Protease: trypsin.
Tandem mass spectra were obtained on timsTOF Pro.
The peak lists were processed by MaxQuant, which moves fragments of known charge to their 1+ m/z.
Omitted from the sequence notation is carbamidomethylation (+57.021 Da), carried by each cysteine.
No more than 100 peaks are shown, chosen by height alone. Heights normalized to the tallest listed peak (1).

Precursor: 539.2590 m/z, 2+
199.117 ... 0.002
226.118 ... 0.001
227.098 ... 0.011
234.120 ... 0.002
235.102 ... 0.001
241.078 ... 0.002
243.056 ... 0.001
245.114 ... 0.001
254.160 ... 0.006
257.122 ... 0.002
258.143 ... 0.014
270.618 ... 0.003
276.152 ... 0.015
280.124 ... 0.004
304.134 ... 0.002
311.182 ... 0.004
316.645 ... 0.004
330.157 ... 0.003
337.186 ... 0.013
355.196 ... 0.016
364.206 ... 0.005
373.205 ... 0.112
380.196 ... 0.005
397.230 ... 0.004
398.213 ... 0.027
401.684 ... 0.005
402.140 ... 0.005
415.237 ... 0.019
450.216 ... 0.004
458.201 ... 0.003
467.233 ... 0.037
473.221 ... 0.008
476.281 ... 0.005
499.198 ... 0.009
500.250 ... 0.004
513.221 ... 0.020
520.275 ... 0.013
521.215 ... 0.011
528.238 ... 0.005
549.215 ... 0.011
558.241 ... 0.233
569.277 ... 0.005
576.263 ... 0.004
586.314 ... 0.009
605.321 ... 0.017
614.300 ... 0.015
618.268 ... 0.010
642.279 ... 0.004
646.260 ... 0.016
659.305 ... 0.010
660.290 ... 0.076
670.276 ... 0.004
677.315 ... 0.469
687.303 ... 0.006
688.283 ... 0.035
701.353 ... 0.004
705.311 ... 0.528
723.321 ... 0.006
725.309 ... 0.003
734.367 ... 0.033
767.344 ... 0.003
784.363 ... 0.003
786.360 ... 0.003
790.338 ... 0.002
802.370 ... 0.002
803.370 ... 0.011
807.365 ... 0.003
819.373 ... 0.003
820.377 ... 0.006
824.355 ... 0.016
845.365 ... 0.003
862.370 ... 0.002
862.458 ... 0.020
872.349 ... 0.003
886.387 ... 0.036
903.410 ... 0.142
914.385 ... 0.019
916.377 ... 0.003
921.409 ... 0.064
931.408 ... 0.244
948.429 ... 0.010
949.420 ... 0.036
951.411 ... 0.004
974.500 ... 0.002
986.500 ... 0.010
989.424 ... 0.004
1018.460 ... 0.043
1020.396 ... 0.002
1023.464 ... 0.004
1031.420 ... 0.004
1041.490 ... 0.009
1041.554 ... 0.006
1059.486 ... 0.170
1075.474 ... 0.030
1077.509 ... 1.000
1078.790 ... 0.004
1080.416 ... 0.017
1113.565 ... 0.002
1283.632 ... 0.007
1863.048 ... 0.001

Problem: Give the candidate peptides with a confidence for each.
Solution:
- RPGSCFPEK (confidence 99%)

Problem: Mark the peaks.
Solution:
276.15	y_2 +EK
373.21	y_3 +P
520.28	y_4 +F
767.34	y_6 +SC
824.36	y_7 +G
921.41	y_8 +P
254.16	b_2 +RP
311.18	b_3 +G
398.21	b_4 +S
558.24	b_5 +C
705.31	b_6 +F
802.37	b_7 +P
401.68	b_7(2+)
931.41	b_8 +E
258.14	y_2-H2O
355.20	y_3-H2O
270.62	b_5-H2O(2+)
687.30	b_6-H2O
688.28	b_6-NH3
914.39	b_8-NH3
677.32	a_6
903.41	a_8
1077.51	precursor
402.14	PGSC internal
646.26	PGSCFP internal